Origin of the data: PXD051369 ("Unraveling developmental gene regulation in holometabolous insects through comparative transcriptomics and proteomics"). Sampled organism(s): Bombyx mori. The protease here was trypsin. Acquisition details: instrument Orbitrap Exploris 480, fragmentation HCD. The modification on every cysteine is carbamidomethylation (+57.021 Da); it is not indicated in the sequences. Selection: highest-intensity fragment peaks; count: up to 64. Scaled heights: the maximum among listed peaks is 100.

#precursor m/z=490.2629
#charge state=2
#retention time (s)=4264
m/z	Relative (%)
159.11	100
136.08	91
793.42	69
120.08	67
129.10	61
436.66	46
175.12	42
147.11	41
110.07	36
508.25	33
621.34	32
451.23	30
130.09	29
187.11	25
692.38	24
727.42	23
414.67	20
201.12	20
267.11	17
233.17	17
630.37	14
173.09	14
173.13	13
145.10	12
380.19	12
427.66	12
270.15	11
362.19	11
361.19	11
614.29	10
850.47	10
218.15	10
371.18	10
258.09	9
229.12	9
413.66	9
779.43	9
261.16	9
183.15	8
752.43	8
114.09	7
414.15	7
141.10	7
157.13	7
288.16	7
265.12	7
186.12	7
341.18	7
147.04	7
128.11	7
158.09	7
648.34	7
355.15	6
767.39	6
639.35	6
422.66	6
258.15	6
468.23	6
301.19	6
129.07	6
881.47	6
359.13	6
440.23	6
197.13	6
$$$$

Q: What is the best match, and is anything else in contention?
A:
1) SVTALFADR (0.99)

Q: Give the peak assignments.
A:
a2: 159.11
y7: 793.42
immonium F: 120.08
y1: 175.12
y4: 508.25
y5: 621.34
b2: 187.11
y6: 692.38
b3-H2O: 270.15
y3: 361.19
b3: 288.16
b4-H2O: 341.18
y1-NH3: 158.09

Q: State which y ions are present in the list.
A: y1, y3, y4, y5, y6 and y7.

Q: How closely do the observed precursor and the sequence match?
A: The computed m/z is 490.2640; the error is therefore -2.2 ppm.

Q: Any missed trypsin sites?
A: It has none.